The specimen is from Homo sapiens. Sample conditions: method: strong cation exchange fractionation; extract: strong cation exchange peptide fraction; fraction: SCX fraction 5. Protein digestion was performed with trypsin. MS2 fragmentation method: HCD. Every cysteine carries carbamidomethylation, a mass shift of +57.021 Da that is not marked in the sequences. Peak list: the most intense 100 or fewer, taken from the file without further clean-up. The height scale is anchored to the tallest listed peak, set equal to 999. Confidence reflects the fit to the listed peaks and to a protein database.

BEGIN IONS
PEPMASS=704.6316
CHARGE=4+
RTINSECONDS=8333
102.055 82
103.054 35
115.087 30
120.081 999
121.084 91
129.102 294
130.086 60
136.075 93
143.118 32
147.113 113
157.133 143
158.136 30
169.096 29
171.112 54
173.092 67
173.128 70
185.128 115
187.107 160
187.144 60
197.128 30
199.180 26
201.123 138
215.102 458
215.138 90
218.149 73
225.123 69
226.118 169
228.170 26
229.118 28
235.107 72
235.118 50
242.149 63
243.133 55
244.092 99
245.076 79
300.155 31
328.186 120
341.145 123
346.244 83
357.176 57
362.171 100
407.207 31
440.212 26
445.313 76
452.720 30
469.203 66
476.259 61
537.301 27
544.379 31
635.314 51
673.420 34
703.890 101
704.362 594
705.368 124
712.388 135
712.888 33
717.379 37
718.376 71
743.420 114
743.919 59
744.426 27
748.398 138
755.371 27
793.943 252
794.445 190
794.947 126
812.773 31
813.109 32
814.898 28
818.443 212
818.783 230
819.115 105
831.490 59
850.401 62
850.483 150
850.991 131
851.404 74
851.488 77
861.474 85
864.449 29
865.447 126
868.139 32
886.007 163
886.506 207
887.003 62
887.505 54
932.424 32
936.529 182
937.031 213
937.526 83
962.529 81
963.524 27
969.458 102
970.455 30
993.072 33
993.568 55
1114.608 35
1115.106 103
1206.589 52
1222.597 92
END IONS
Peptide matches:
  VDFPQDQLTALTGRIQEAGTEVVKAK picked at isotope +1 | good
PTMs: none; Chemical formula: C123H204N34O41; Calculated monoisotopic mass: 2813.4923 Da; Matched intensity: 69%; Organism: Homo sapiens; Stretches of unproven order: V1-D2, P4-Q5, D6-Q7, G13-A18, G19-T20
Interpreted peaks: immonium E = 102.055, immonium F = 120.081, immonium F isotope = 121.084, y1-18 = 129.102, y1-17 = 130.086, y1 = 147.113, internal-AL-28 = 157.133, internal-AL-28 isotope = 158.136, internal-TA = 173.092, internal-AL = 185.128, a2 = 187.107, internal-LT-28 = 187.144, internal-LT-18 = 197.128, y2-17 = 201.123, b2 = 215.102, internal-LT = 215.138, y2 = 218.149, internal-PQ = 226.118, internal-VK = 228.170, internal-EV = 229.118, internal-QL = 242.149, internal-QD = 244.092, internal-EVV = 328.186, internal-PQD = 341.145, y3 = 346.244, internal-DQL = 357.176, b3 = 362.171, y4 = 445.313, internal-PQDQ = 469.203, y5 = 544.379, y6 = 673.420, y14^2+ = 743.420, y14^2+ isotope = 743.919, y14^2+ 2nd isotope = 744.426, y15^2+ = 793.943, y15^2+ isotope = 794.445, y15^2+ 2nd isotope = 794.947, y23^3+ = 818.443, y23^3+ isotope = 818.783, y23^3+ 2nd isotope = 819.115, y8 = 831.490, y16^2+ = 850.483, y16^2+ isotope = 850.991, y16^2+ 2nd isotope = 851.488, y17^2+ = 886.007, y17^2+ isotope = 886.506, y17^2+ 2nd isotope = 887.003, y17^2+ 3rd isotope = 887.505, y18^2+ = 936.529, y18^2+ isotope = 937.031, y18^2+ 2nd isotope = 937.526, y19^2+ = 993.072, y19^2+ isotope = 993.568, y21^2+ = 1114.608, y21^2+ isotope = 1115.106